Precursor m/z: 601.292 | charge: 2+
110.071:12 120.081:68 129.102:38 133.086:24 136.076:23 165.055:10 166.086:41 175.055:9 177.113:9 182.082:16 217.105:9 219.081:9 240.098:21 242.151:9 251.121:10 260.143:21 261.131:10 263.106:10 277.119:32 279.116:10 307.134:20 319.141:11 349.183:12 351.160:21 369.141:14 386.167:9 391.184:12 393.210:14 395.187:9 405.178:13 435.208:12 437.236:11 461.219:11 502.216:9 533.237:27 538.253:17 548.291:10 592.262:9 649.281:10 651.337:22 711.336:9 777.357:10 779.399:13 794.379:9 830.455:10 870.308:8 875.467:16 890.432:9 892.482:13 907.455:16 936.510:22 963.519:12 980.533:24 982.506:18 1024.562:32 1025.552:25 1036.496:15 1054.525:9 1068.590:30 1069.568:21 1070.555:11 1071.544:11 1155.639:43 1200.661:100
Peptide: MKMFIQQEF
Posterior probability: 0.99
Mods: none | Formula: C55H84N12O14S2 | Calculated mass: 1200.5671 Da | Explained intensity: 28% | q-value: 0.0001 | From protein: Tripartite motif-containing protein 44 (TRIM44, Q96DX7) | Position in protein: 255-263 | Protein's organism: Homo sapiens | Measured neutral mass: 1200.569 Da | Order taken from the database: M1-K2
Labelled peaks:
110.071 12 unknown
120.081 68 imm. F
129.102 38 unknown
133.086 24 unknown
136.076 23 unknown
165.055 10 unknown
166.086 41 y(1)
175.055 9 unknown
177.113 9 unknown
182.082 16 unknown
217.105 9 unknown
219.081 9 unknown
240.098 21 unknown
242.151 9 unknown
251.121 10 unknown
260.143 21 b(2)
261.131 10 unknown
263.106 10 unknown
277.119 32 y(2)-H2O
279.116 10 unknown
307.134 20 unknown
319.141 11 unknown
349.183 12 unknown
351.160 21 unknown
369.141 14 unknown
386.167 9 QQE internal
391.184 12 b(3)
393.210 14 unknown
395.187 9 unknown
405.178 13 y(3)-H2O
435.208 12 unknown
437.236 11 unknown
461.219 11 unknown
502.216 9 unknown
533.237 27 y(4)-H2O
538.253 17 b(4)
548.291 10 unknown
592.262 9 unknown
649.281 10 unknown
651.337 22 b(5)
711.336 9 unknown
777.357 10 unknown
779.399 13 b(6)
794.379 9 y(6)-NH3
830.455 10 unknown
870.308 8 unknown
875.467 16 unknown
890.432 9 b(7)-NH3
892.482 13 unknown
907.455 16 b(7)
936.510 22 unknown
963.519 12 unknown
980.533 24 unknown
982.506 18 unknown
1024.562 32 unknown
1025.552 25 unknown
1036.496 15 b(8)
1054.525 9 unknown
1068.590 30 unknown
1069.568 21 unknown
1070.555 11 unknown
1071.544 11 unknown
1155.639 43 unknown
1200.661 100 unknown

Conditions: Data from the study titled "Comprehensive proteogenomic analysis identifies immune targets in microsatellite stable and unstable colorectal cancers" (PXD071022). Material from Homo sapiens was analysed. Conditions of this sample: material: primary tumor tissue (colon); clinical group: colorectal adenocarcinoma; extract: HLA class I peptides (W6/32 immunoprecipitation). No protease step here; the peptides were measured undigested. Instrument used: Orbitrap Ascend.